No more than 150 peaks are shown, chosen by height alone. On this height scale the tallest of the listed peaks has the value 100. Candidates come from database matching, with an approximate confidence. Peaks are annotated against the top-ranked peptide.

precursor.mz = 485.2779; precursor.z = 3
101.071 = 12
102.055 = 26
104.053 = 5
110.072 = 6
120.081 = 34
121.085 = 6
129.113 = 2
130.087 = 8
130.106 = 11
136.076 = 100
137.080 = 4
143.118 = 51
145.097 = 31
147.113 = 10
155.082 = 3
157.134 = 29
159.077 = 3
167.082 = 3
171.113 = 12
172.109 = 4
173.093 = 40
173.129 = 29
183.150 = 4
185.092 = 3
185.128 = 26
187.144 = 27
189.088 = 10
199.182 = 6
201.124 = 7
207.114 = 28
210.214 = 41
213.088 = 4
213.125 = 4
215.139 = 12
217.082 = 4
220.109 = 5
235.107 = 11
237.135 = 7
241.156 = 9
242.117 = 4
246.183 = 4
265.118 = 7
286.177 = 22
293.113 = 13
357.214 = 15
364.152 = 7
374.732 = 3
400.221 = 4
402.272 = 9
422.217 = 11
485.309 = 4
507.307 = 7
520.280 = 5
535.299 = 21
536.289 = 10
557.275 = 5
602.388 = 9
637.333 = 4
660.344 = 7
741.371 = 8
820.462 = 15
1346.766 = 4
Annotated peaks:
147.113 → y1 +K
246.183 → y2 +V
173.129 → y3^2 +V
402.272 → y4 +G
602.388 → y6 +TV
820.462 → y8 +SM
237.135 → b2 +VH
422.217 → b4 +AN
535.299 → b5 +I
130.087 → y1-17
507.307 → a5
104.053 → immonium M
110.072 → immonium H
Candidate: VHANIVSMTVGVVK
Reliability: 99%
Calculated monoisotopic mass: 1452.8123 Da | Mass error: -0.3 ppm | Share of listed intensity explained: 17% | Bond coverage: 9 of 13 | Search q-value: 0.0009 | Protein match: Bifunctional cytochrome P450/NADPH--P450 reductase 2 (cypB, O08336) | Residues: 842-855

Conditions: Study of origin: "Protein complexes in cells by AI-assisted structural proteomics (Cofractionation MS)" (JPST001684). Taxonomy: Bacillus subtilis subsp. subtilis str. 168. Sample conditions: strain: 168. Digestion was done with trypsin. The mass spectrometer was Q Exactive.